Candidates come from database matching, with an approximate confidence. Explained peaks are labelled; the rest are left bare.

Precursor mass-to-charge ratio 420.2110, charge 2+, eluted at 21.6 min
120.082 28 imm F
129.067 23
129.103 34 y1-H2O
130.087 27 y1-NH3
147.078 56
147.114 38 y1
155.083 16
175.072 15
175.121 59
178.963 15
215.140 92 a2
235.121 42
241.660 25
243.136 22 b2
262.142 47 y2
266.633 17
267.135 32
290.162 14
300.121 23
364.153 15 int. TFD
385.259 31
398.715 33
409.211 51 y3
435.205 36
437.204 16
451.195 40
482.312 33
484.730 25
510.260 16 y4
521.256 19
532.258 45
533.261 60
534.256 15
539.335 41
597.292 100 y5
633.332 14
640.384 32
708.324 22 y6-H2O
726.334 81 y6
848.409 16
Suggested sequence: IESTFDK, 99%
Formula: C37H58N8O14 | Calculated mass: 838.4072 Da | Precursor error: +0.2 ppm | Cleavages seen: 6 of 6 | Residues the ladder does not order: none

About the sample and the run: The digesting enzyme was trypsin. The instrument in this experiment was Orbitrap Exploris 480; ions were fragmented by HCD.